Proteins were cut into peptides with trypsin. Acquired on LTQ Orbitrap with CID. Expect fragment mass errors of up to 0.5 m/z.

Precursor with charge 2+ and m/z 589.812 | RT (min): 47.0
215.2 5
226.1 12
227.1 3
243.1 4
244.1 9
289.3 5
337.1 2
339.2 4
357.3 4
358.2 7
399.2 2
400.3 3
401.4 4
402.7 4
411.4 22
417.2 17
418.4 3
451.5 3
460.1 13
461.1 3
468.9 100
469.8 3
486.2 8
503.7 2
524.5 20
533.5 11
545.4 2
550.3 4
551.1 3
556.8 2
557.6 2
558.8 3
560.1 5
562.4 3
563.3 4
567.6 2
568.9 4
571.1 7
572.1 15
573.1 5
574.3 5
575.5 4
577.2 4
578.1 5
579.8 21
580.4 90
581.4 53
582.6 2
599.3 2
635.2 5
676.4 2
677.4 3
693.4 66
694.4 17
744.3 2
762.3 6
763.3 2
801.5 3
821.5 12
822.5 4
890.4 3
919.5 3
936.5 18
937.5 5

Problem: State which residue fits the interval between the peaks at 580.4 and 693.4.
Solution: Gap of 113.0 observed, consistent with residue mass 113.1 for leucine or isoleucine (L/I).

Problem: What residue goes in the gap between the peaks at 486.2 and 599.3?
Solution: Difference 113.1, in line with leucine or isoleucine (L/I) (residue mass 113.1).

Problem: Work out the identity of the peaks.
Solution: {"215.2": "a2", "226.1": "b2-NH3", "243.1": "b2", "244.1": "b4 2+", "289.3": "y2", "358.2": "b3", "399.2": "y3-H2O", "411.4": "y6 2+", "417.2": "y3", "418.4": "y3 isotope", "468.9": "y7 2+", "486.2": "b4", "524.5": "y8-H2O 2+", "533.5": "y8 2+", "563.3": "y4-NH3", "580.4": "y4", "599.3": "b5", "676.4": "y5-NH3", "693.4": "y5", "694.4": "y5 isotope", "762.3": "b6", "763.3": "b6 isotope", "821.5": "y6", "822.5": "y6 isotope", "890.4": "b7", "919.5": "y7-NH3", "936.5": "y7", "937.5": "y7 isotope"}

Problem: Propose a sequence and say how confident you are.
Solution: IEDKLYQNR
Assignment confidence: confident

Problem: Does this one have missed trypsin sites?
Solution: 1 in total, after K4.

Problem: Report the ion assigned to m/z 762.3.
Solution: m/z 762.3 is identified as b6, representing the first 6 residues (IEDKLY), charge 1+.